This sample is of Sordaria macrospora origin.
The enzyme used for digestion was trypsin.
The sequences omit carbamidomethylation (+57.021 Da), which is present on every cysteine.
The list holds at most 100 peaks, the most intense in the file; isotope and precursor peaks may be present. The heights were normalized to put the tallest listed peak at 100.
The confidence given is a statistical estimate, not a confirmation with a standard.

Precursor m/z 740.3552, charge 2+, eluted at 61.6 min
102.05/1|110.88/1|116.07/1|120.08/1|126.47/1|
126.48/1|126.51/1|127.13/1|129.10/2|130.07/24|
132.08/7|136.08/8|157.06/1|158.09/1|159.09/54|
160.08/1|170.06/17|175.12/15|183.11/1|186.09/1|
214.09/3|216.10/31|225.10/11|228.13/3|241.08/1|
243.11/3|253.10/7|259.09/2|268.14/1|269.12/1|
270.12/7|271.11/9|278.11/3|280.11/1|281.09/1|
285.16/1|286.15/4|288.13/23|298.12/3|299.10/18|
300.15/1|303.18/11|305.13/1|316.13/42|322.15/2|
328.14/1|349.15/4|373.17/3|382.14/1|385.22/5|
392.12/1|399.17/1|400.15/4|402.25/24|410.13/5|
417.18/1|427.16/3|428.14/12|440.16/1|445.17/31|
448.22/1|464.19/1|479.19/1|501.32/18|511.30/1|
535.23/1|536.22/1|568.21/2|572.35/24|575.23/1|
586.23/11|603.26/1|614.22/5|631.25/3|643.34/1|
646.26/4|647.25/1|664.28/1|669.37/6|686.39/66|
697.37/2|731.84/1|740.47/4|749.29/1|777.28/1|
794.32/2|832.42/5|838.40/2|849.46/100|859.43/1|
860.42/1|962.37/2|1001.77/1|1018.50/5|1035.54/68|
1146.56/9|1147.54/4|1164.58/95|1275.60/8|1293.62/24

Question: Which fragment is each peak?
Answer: 175.12 y1 | 303.18 y2 | 402.25 y3 | 501.32 y4 | 572.35 y5 | 686.39 y6 | 849.46 y7 | 1035.54 y8 | 1164.58 y9 | 1293.62 y10 | 316.13 b2 | 445.17 b3 | 631.25 b4 | 158.09 y1-NH3 | 286.15 y2-NH3 | 385.22 y3-NH3 | 669.37 y6-NH3 | 1146.56 y9-H2O | 1147.54 y9-NH3 | 1275.60 y10-H2O | 298.12 b2-H2O | 427.16 b3-H2O | 962.37 b7-NH3 | 288.13 a2 | 417.18 a3 | 603.26 a4 | 731.84 precursor-NH3++ | 186.09 internal NA | 228.13 internal VQ | 241.08 internal EE-H2O | 259.09 internal EE | 278.11 internal YN | 285.16 internal NAV | 349.15 internal YNA | 448.22 internal YNAV | 464.19 internal WYN | 479.19 internal EWY | 535.23 internal WYNA | 102.05 immonium E | 136.08 immonium Y | 159.09 immonium W

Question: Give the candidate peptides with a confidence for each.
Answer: WEEWYNAVVQR
Match confidence: 0.99

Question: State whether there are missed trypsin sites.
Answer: Zero.

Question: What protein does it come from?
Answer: Glutathione S-transferase (SMACR_01241, A0A8S8ZHI3), residues 292 to 302.

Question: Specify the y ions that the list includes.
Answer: y1, y2, y3, y4, y5, y6, y7, y8, y9 and y10.